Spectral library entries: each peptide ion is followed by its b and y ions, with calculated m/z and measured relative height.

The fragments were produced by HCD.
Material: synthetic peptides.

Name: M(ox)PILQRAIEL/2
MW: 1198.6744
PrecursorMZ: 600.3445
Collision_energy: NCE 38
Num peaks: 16
132.102 27 y1
245.095 21 b2
261.145 3 y2
358.180 23 b3
378.215 6 b6^2
413.734 7 b7^2
471.264 4 b4
534.797 3 b9^2
601.367 13 y5
729.425 52 y6
755.423 3 b6
826.460 10 b7
842.509 100 y7
939.544 9 b8
955.594 42 y8
1052.646 41 y9

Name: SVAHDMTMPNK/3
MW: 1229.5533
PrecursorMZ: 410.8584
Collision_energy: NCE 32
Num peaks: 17
147.113 32 y1
179.608 5 y3^2
187.108 12 b2
245.128 2 y4^2
255.619 4 b5^2
261.156 25 y2
358.208 100 y3
395.204 5 b4
487.215 17 y8^2
489.249 13 y4
510.231 15 b5
522.734 12 y9^2
590.297 9 y5
641.271 12 b6
721.337 7 y6
742.319 8 b7
836.364 23 y7

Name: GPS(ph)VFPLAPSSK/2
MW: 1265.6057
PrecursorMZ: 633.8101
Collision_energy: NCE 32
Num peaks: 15
147.113 12 y1
155.081 7 b2
234.145 6 y2
321.177 4 y3
322.080 15 b3
350.205 15 y7^2
418.230 69 y4
421.148 2 b4
423.740 8 y8^2
489.267 22 y5
602.351 7 y6
699.404 100 y7
846.472 51 y8
945.540 6 y9
1112.539 2 y10

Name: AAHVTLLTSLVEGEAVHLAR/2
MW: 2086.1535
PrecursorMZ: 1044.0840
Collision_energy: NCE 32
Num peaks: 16
280.140 100 b3
379.209 41 b4
480.257 33 b5
496.299 10 y4
593.341 24 b6
666.405 10 y6
706.425 25 b7
852.469 21 y8
981.511 25 y9
1080.580 26 y10
1193.664 16 y11
1280.696 39 y12
1381.743 73 y13
1494.828 42 y14
1607.911 21 y15
1708.959 34 y16

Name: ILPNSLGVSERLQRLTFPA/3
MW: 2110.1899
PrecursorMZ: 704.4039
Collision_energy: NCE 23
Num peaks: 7
187.108 3 y2
227.175 39 b2
704.409 16 y6
737.412 6 y13^2
837.470 6 y15^2
894.492 3 y16^2
943.018 100 y17^2

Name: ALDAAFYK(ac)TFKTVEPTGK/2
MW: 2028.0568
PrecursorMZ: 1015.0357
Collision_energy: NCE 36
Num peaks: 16
147.113 7 y1
185.128 31 b2
204.134 47 y2
300.155 90 b3
305.182 22 y3
371.193 27 b4
402.235 100 y4
442.230 22 b5
531.277 15 y5
589.298 8 b6
630.346 7 y6
731.393 17 y7
859.488 22 y8
1006.557 11 y9
1107.604 10 y10
1277.710 11 y11

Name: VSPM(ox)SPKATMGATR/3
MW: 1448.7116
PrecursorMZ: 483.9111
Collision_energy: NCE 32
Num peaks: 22
175.119 10 y1
187.108 29 b2
268.136 7 y5^2
276.167 2 y2
284.160 2 b3
318.660 2 y6^2
347.204 2 y3
404.225 34 y4
418.226 5 y8^2
466.753 17 y9^2
510.269 26 y10^2
535.266 21 y5
583.786 22 y11^2
632.313 100 y12^2
636.313 22 y6
675.829 35 y13^2
707.350 17 y7
835.445 5 y8
915.460 1 b9
932.498 26 y9
1019.530 21 y10
1166.566 2 y11

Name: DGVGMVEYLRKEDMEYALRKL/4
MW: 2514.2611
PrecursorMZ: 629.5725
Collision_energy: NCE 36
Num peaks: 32
132.102 23 y1
173.056 28 b2
260.197 16 y2
272.124 14 b3
300.713 2 y5^2
329.146 6 b4
382.245 8 y6^2
416.298 6 y3
446.766 2 y7^2
512.286 6 y8^2
529.382 13 y4
555.643 2 y13^3
569.800 1 y9^2
600.419 22 y5
609.998 5 y14^3
634.321 2 y10^2
653.012 14 y15^3
686.035 39 y16^3
698.369 2 y11^2
729.715 18 y17^3
748.722 100 y18^3
763.482 23 y6
776.419 6 y12^2
781.745 8 y19^3
800.752 6 y20^3
832.961 8 y13^2
892.525 7 y7
914.493 23 y14^2
979.014 33 y15^2
1023.566 8 y8
1028.548 20 y16^2
1138.593 2 y9

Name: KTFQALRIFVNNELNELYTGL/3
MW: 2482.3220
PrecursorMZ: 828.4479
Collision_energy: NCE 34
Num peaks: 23
132.102 35 y1
189.123 62 y2
230.150 5 b2
290.171 65 y3
423.253 3 b7^2
453.234 15 y4
479.795 3 b8^2
553.329 8 b9^2
576.314 4 b5
602.864 12 b10^2
659.885 13 b11^2
689.398 2 b6
716.907 28 b12^2
781.428 92 b13^2
837.970 55 b14^2
845.499 9 b7
894.991 54 b15^2
958.583 9 b8
959.513 100 b16^2
1016.055 23 b17^2
1105.652 9 b9
1204.720 13 b10
1318.763 3 b11

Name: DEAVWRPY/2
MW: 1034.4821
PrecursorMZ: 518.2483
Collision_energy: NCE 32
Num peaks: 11
182.081 9 y1
245.077 84 b2
279.134 18 y2
316.114 49 b3
360.695 2 y5^2
415.182 4 b4
435.235 15 y3
621.314 100 y4
720.383 48 y5
757.363 6 b6
791.420 74 y6

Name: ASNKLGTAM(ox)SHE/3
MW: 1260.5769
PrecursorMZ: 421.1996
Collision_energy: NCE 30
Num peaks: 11
148.060 11 y1
159.076 50 b2
285.119 38 y2
372.151 37 y3
495.240 30 y9^2
519.187 43 y4
552.261 21 y10^2
590.224 29 y5
595.777 39 y11^2
748.293 100 y7
861.377 42 y8

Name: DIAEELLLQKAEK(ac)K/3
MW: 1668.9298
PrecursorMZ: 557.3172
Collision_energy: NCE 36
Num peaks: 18
147.113 18 y1
229.118 63 b2
300.155 11 b3
317.218 57 y2
443.771 15 y7^2
446.261 13 y3
500.314 23 y8^2
517.298 50 y4
556.856 30 y9^2
621.377 16 y10^2
645.393 54 y5
685.898 20 y11^2
721.417 42 y12^2
773.452 46 y6
886.536 100 y7
999.620 65 y8
1112.704 20 y9
1241.746 10 y10

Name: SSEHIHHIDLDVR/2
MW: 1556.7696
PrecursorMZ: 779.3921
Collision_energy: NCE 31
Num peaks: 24
175.119 10 y1
274.187 100 y2
389.214 2 y3
441.173 32 b4
502.298 14 y4
502.767 4 y8^2
554.257 26 b5
559.309 2 y9^2
617.325 7 y5
627.839 12 y10^2
642.802 4 b11^2
691.316 15 b6
692.336 6 b12^2
730.409 11 y6
828.375 10 b7
867.468 32 y7
941.459 7 b8
1004.527 51 y8
1056.486 10 b9
1117.611 11 y9
1169.570 2 b10
1254.670 1 y10
1284.597 35 b11
1383.665 3 b12